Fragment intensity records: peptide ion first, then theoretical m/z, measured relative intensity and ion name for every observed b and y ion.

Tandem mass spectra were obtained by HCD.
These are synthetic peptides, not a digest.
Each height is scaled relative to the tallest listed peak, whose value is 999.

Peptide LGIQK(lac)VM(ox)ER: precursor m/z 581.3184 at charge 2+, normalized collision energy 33
171.113	317 "b2"
175.119	457 "y1"
284.197	122 "b3"
304.162	157 "y2"
375.694	48 "y5^2"
412.255	94 "b4"
439.724	222 "y6^2"
451.197	445 "y3"
496.266	53 "y7^2"
524.776	15 "y8^2"
550.265	800 "y4"
612.372	56 "b5"
711.440	16 "b6"
750.381	999 "y5"
878.440	952 "y6"
991.524	114 "y7"
1048.546	368 "y8"

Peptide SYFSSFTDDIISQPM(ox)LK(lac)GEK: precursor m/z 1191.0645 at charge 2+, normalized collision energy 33
147.113	127 "y1"
251.103	317 "b2"
333.177	281 "y3"
398.171	214 "b3"
533.293	309 "y4"
646.377	177 "y5"
793.412	64 "y6"
890.465	999 "y7"
1018.524	67 "y8"
1050.405	83 "b9"
1105.556	554 "y9"
1218.640	231 "y10"
1331.724	61 "y11"
1446.751	58 "y12"
1561.778	54 "y13"
1662.825	82 "y14"

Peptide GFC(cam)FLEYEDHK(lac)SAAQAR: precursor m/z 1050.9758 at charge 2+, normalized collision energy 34
175.119	193 "y1"
205.097	151 "b2"
246.156	85 "y2"
365.128	308 "b3"
374.215	108 "y3"
445.252	225 "y4"
470.752	65 "y8^2"
512.196	19 "b4"
516.289	194 "y5"
528.265	38 "y9^2"
592.786	19 "y10^2"
603.321	550 "y6"
674.318	111 "y11^2"
738.839	63 "y12^2"
795.381	56 "y13^2"
803.437	411 "y7"
868.916	51 "y14^2"
940.496	999 "y8"
1055.523	407 "y9"
1184.565	539 "y10"
1347.629	767 "y11"
1476.671	577 "y12"
1498.631	25 "b11"
1589.755	265 "y13"
1736.824	105 "y14"

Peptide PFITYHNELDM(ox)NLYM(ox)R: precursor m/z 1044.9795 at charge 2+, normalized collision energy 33
175.119	207 "y1"
245.128	999 "b2"
358.213	306 "b3"
459.260	257 "b4"
622.324	109 "b5"
759.382	257 "b6"
802.874	57 "b13^2"
866.377	123 "y13^2"
873.425	113 "b7"
1002.468	148 "b8"
1230.579	106 "b10"
1330.577	174 "y10"
1467.635	88 "y11"
1604.741	138 "b13"
1630.699	67 "y12"

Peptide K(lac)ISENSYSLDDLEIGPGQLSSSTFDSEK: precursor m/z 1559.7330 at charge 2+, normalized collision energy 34
147.113	43 "y1"
314.207	165 "b2"
363.187	175 "y3"
401.239	199 "b3"
478.214	184 "y4"
530.282	64 "b4"
625.283	151 "y5"
726.330	160 "y6"
813.362	236 "y7"
900.395	380 "y8"
987.427	622 "y9"
1100.511	223 "y10"
1285.591	91 "y12"
1382.643	410 "y13"
1439.665	999 "y14"
1552.749	228 "y15"
1681.792	60 "y16"
1794.876	66 "y17"

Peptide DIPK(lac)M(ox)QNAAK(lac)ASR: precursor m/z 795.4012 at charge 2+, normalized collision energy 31
175.119	144 "y1"
229.118	56 "b2"
262.151	119 "y2"
333.188	148 "y3"
533.304	54 "y4"
604.341	90 "y5"
632.819	96 "y10^2"
673.323	63 "b5"
675.378	106 "y6"
681.346	999 "y11^2"
789.421	38 "y7"
917.480	127 "y8"
986.461	36 "b8"
1064.515	223 "y9"
1361.684	42 "y11"

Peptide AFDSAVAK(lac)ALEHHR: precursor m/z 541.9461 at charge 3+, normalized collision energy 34
175.119	999 "y1"
219.113	174 "b2"
312.178	155 "y2"
334.140	58 "b3"
421.172	33 "b4"
449.237	157 "y3"
467.237	37 "b9^2"
481.762	112 "y7^2"
517.281	217 "y8^2"
566.815	174 "y9^2"
578.279	151 "y4"
588.301	76 "b11^2"
602.333	73 "y10^2"
645.849	129 "y11^2"
691.363	193 "y5"
703.363	265 "y12^2"
762.401	420 "y6"
962.517	207 "y7"
1033.554	435 "y8"
1132.622	79 "y9"

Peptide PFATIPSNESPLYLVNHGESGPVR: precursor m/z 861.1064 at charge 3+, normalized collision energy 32
175.119	188 "y1"
245.128	645 "b2"
316.166	733 "b3"
419.712	7 "y8^2"
476.733	23 "y9^2"
515.294	170 "y5"
526.268	36 "y10^2"
530.297	184 "b5"
582.810	14 "y11^2"
644.336	36 "y6"
664.341	18 "y12^2"
701.358	206 "y7"
720.883	6 "y13^2"
769.410	146 "y14^2"
812.926	119 "y15^2"
838.417	145 "y8"
877.447	45 "y16^2"
934.469	34 "y17^2"
952.460	274 "y9"
977.984	109 "y18^2"
1026.511	999 "y19^2"
1044.500	26 "b10"
1051.528	243 "y10"
1083.053	98 "y20^2"
1164.612	137 "y11"
1169.095	32 "y22^2"
1242.630	4 "y23^2"
1254.636	19 "b12"
1327.675	113 "y12"
1417.700	23 "b13"
1440.759	26 "y13"
1530.784	3 "b14"
1537.812	196 "y14"
1624.844	18 "y15"
1867.930	4 "y17"

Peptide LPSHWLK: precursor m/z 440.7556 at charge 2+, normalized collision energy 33
147.113	434 "y1"
211.144	89 "b2"
260.197	66 "y2"
292.171	71 "y4^2"
311.161	70 "b5^2"
384.214	999 "y6^2"
446.276	283 "y3"
583.335	372 "y4"
621.314	296 "b5"
670.367	675 "y5"
767.420	499 "y6"

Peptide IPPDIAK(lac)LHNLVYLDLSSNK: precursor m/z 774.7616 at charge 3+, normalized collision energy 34
147.113	999 "y1"
211.144	841 "b2"
261.156	291 "y2"
348.188	699 "y3"
435.220	480 "y4"
548.304	587 "y5"
586.327	675 "b10^2"
663.331	387 "y6"
758.412	212 "y13^2"
773.935	276 "b13^2"
776.415	577 "y7"
807.461	372 "b7"
939.478	902 "y8"
950.531	279 "y16^2"
1038.547	614 "y9"
1056.570	465 "y18^2"
1151.631	240 "y10"
1265.674	484 "y11"
1402.733	309 "y12"